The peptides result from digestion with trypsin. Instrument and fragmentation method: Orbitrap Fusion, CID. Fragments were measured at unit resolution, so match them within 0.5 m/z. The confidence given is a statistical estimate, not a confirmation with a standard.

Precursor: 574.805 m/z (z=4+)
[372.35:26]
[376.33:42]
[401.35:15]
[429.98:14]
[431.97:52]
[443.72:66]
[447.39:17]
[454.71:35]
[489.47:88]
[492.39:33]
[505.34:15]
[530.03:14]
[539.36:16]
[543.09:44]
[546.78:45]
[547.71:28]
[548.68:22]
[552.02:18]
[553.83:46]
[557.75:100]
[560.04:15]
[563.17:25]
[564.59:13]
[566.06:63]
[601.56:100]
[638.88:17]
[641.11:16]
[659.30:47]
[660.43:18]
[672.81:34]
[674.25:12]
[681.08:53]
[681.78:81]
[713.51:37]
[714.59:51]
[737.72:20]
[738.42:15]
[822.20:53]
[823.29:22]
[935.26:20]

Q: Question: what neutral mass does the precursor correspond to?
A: Subtract 1.00728 from the m/z and multiply the result by 4: 2295.191 Da.

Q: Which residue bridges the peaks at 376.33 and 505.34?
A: The separation is 129.01, consistent with glutamate (E) at residue mass 129.04.

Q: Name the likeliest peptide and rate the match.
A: [TMT6plex]-NWEYIC[Carbamidomethyl]SHDK[TMT6plex]EK[TMT6plex] (prob. 99%)

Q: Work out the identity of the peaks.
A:
ion	m/z
y1	376.33
y6^3	401.35
y7^3	454.71
y8^3	492.39
y2	505.34
b2	530.03
b6-H2O^2	539.36
y9^3	546.78
y6^2	601.56
b11^3 or b3-H2O	641.11
b3	659.30
y7^2	681.78
y8^2	737.72
b4	822.20
b4 iso1	823.29
b5	935.26